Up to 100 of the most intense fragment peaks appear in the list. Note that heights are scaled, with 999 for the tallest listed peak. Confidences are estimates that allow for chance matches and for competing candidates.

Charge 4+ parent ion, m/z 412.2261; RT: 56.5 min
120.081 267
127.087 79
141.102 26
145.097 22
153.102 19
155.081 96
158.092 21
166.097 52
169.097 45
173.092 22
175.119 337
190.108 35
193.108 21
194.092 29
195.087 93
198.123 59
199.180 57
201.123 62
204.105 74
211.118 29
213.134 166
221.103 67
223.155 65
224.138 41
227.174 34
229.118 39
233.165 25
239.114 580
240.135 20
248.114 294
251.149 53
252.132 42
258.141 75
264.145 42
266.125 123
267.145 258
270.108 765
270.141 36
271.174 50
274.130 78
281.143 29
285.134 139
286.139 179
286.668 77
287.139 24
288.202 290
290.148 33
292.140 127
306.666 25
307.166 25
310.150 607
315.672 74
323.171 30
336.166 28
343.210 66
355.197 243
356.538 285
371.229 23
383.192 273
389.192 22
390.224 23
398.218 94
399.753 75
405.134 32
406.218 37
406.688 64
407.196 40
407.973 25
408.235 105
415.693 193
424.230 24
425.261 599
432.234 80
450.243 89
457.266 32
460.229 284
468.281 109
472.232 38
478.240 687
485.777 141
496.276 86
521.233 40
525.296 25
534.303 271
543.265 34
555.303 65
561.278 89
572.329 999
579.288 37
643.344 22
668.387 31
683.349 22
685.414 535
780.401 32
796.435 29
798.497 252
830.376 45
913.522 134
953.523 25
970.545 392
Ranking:
- HTAPATPGDLLFHIR | 0.99
Modified residues: none | Formula: C75H116N22O20 | Calculated monoisotopic mass: 1644.8736 Da | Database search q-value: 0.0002 | Order not fixed by the main ion series: H1-T2
Peak annotations: [(175.119, "y1"), (288.202, "y2"), (425.261, "y3"), (213.134, "y3++"), (572.329, "y4"), (286.668, "y4++"), (685.414, "y5"), (343.210, "y5++"), (798.497, "y6"), (399.753, "y6++"), (913.522, "y7"), (457.266, "y7++"), (970.545, "y8"), (485.777, "y8++"), (534.303, "y9++"), (356.538, "y9+++"), (390.224, "y10+++"), (239.114, "b2"), (310.150, "b3"), (204.105, "b4++"), (478.240, "b5"), (579.288, "b6"), (290.148, "b6++"), (158.092, "y1-NH3"), (271.174, "y2-NH3"), (408.235, "y3-NH3"), (555.303, "y4-NH3"), (668.387, "y5-NH3"), (953.523, "y8-NH3"), (525.296, "y9-H2O++"), (221.103, "b2-H2O"), (292.140, "b3-H2O"), (389.192, "b4-H2O"), (460.229, "b5-H2O"), (561.278, "b6-H2O"), (281.143, "b6-H2O++"), (830.376, "b9-H2O"), (415.693, "b9-H2O++"), (472.232, "b10-H2O++"), (211.118, "a2"), (450.243, "a5"), (127.087, "int. PG-CO"), (141.102, "int. AP-CO"), (145.097, "int. TA-CO"), (155.081, "int. PG"), (169.097, "int. AP"), (173.092, "int. TA"), (199.180, "int. LL-CO"), (201.123, "int. DL-CO"), (223.155, "int. HI-CO"), (227.174, "int. LL"), (229.118, "int. DL"), (240.135, "int. APA"), (251.149, "int. HI"), (252.132, "int. TAP-H2O"), (270.108, "int. PGD"), (270.141, "int. TAP"), (285.134, "int. FH"), (286.139, "int. GDL"), (383.192, "int. PGDL"), (398.218, "int. LFH"), (496.276, "int. PGDLL"), (643.344, "int. PGDLLF"), (120.081, "F immonium"), (287.139, "int. GDL isotope")]

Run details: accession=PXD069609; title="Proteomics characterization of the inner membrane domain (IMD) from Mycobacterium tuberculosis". The analysed material came from Mycobacterium tuberculosis TBR27. Membrane domains of Mycobacterium tuberculosis were separated by sucrose density gradient into the inner membrane domain (IMD) and the conventional plasma membrane-cell wall fraction (PM-CW). Proteomes were compared in biological triplicates. A separate IP experiment used PyrD-HA to purify IMD vesicles, with wild-type as negative control. Membrane fractions pelleted, SDS-PAGE short run, in-gel trypsin digestion; nanoLC on C18 column, 150 min gradient, Q Exactive DDA, HCD. Recorded for this sample: material: inner membrane domain fraction; medium: Middlebrook 7H9 with OADC. Proteins were digested with trypsin. MS used: Q Exactive.